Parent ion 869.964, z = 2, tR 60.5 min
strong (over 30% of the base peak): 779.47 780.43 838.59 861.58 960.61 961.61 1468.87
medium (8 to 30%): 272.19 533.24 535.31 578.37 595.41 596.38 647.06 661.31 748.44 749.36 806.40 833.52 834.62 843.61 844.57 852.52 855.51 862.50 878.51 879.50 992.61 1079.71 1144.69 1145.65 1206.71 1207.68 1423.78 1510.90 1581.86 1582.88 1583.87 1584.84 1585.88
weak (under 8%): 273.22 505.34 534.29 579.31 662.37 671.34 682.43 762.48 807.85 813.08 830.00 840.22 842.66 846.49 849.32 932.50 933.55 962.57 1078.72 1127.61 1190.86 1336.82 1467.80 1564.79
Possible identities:
#1 (tmt)-SSEQSLVPSPPEPR (almost certain, 99%)
Mods: a TMT 6/10/11-plex tag on the N-terminus; Chemical formula: C72[13C]4H124N19[15N]O26; Theoretical neutral mass: 1737.9100 Da; Bond coverage: 9 of 13; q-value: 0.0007; Organism: Homo sapiens; Precursor neutral mass: 1737.913 Da; Termini: one end was not made by the enzyme
Peak assignments: 272.19 (y_2), 595.41 (y_5), 682.43 (y_6), 779.47 (y_7), 878.51 (y_8), 1078.72 (y_10), 1206.71 (y_11), 533.24 (b_3), 661.31 (b_4), 748.44 (b_5), 960.61 (b_7), 1144.69 (b_9), 1467.80 (b_12), 1564.79 (b_13), 578.37 (y_5-NH3), 762.48 (y_7-NH3), 843.61 (b_6-H2O), 1127.61 (b_9-NH3), 505.34 (a_3), 833.52 (a_6), 932.50 (a_7), 662.37 (b_4 M+1)

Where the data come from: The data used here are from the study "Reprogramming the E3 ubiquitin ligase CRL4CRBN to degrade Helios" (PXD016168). Organism(s): Homo sapiens. The sample: run type: fraction series; strain: Jurkat; material: cells; health: T-cell acute lymphoblastic leukemia cell line; time: 4 hours; tmt channels: vehicle (DMSO) x3, ALV1 1 µM, ALV2 1 µM; fraction: 15. The proteins were cleaved with trypsin. Tandem mass spectra were obtained on Orbitrap Fusion Lumos by means of CID fragmentation. Fragment masses are of low resolution, good to about 0.5 m/z.